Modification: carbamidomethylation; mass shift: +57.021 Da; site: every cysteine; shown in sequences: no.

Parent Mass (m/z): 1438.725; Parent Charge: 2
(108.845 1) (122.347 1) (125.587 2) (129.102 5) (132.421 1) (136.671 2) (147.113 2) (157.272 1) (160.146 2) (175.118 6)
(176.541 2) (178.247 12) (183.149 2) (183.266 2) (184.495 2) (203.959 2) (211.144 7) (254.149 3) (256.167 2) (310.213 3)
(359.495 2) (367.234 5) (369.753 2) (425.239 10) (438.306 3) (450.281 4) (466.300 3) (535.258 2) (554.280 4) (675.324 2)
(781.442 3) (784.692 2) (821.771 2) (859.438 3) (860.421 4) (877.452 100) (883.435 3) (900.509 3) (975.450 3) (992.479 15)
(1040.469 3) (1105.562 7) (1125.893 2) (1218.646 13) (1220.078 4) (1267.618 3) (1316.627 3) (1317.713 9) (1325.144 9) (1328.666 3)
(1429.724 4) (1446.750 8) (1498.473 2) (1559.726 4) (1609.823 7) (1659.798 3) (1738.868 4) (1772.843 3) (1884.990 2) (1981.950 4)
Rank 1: VKPLVDENGWEYEVLLDPNSEFKR - 99%
Backbone bonds with an ion: 14 of 23; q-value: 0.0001; Precursor neutral mass: 2875.435 Da; Order not fixed by the main ion series: V1-K2, P3-L4, V5-E7, G9-W10, P18-E21, F22-K23
Annotation:
y1 175.118
b2-NH3 211.144
internal PLV 310.213
internal PLVD 425.239
b4 438.306
y3 450.281
internal PLVDE 554.280
b7 781.442
y7-H2O 859.438
y7-NH3 860.421
y7 877.452
y8-NH3 975.450
y8 992.479
y9 1105.562
y10 1218.646
y20++ 1220.078
b11 1267.618
y22-NH3++ 1316.627
y11 1317.713
y22++ 1325.144
parent-H2O++ 1429.724
y12 1446.750
b13 1559.726
y13 1609.823
y14 1738.868
b16 1884.990
y16 1981.950

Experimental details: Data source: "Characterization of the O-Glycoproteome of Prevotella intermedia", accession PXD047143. Source organism: Prevotella intermedia ATCC 25611 = DSM 20706. Recorded for this sample: strain: ATCC 25611. Enzyme: trypsin. Measurements were performed with Orbitrap Fusion Lumos as the instrument.